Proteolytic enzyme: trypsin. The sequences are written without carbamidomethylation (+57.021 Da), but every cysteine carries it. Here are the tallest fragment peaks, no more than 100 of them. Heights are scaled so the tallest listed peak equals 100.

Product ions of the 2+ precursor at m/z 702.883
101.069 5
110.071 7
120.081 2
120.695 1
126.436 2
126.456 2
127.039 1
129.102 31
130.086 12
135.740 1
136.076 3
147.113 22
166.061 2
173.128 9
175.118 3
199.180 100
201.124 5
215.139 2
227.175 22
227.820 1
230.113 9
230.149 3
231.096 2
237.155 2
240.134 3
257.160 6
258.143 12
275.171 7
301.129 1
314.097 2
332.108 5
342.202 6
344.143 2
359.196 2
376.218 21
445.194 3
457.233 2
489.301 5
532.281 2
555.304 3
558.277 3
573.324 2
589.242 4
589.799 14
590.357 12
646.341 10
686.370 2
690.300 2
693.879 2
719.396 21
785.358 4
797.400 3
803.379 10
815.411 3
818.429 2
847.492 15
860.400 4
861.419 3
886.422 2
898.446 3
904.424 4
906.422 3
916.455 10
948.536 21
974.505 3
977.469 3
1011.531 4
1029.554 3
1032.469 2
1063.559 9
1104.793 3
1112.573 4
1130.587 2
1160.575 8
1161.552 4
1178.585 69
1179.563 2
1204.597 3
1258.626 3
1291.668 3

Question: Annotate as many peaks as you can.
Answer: 101.069 (imm(Q)); 129.102 (y1-H2O); 130.086 (y1-NH3); 147.113 (y1); 199.180 (a2); 215.139 (internal TI); 227.175 (b2); 230.113 (internal TQ); 230.149 (internal TK); 231.096 (internal ET); 257.160 (y2-H2O); 258.143 (y2-NH3); 275.171 (y2); 314.097 (internal DDT-H2O); 332.108 (internal DDT); 342.202 (b3); 344.143 (internal IDD); 359.196 (y3-NH3); 376.218 (y3); 445.194 (internal IDDT); 457.233 (b4); 489.301 (y4); 532.281 (y9++); 558.277 (b5); 573.324 (y5-NH3); 589.799 (y10++); 590.357 (y5); 646.341 (y11++); 686.370 (b6); 693.879 (parent-H2O++); 719.396 (y6); 797.400 (b7-H2O); 815.411 (b7); 847.492 (y7); 898.446 (b8-H2O); 916.455 (b8); 948.536 (y8); 1011.531 (b9-H2O); 1029.554 (b9); 1063.559 (y9); 1112.573 (b10-H2O); 1130.587 (b10); 1160.575 (y10-H2O); 1161.552 (y10-NH3); 1178.585 (y10); 1291.668 (y11)

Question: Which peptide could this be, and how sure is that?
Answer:
#1 LIDDTKETITQK (confidence 99%)

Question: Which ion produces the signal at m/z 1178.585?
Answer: You are looking at y10 at m/z 1178.585, which corresponds to the last 10 residues (DDTKETITQK), charge 1+.